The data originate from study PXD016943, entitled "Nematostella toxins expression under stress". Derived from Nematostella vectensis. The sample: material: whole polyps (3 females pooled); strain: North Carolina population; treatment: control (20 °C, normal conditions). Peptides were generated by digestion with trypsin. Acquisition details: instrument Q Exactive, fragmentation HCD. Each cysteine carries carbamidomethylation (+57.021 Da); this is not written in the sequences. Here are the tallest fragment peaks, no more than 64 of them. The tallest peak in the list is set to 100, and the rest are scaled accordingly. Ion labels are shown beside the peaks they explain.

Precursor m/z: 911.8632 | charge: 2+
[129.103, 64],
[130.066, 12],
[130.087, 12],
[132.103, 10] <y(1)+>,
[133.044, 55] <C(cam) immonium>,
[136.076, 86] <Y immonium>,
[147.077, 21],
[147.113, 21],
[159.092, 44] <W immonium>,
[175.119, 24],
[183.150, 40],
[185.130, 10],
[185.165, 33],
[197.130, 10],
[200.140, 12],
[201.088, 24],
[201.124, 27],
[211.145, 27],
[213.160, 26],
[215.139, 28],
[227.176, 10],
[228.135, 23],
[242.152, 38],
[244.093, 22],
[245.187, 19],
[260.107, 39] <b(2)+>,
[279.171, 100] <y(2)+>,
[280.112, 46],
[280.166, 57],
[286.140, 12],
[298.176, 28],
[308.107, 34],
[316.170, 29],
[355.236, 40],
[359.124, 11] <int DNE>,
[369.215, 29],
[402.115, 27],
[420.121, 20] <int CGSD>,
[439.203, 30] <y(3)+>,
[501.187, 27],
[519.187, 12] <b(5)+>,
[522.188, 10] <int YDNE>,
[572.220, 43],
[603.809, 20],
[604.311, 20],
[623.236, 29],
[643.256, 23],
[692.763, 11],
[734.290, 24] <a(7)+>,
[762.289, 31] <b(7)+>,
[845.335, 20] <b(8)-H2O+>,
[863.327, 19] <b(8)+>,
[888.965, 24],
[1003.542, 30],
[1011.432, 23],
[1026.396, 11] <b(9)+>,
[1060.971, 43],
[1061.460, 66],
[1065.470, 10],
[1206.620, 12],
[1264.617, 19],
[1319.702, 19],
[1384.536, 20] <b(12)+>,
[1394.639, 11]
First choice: VCGSDGWTYDNECFL [0.99]
Modifications: only the fixed ones
Elemental formula: C78H107N19O28S2
Theoretical neutral mass: 1821.6974 Da
Error: +7.9 ppm
Explained intensity: 31%
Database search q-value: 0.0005
Protein match: Kazal-like domain-containing protein (NEMVEDRAFT_v1g113718, A7SCV7)
Residues: 271-285
Species: Nematostella vectensis
Precursor neutral mass: 1821.712 Da
Cleavage: one end was not made by the enzyme
Order not fixed by the main ion series: V1-C2, G3-D5, G6-W7, D10-E12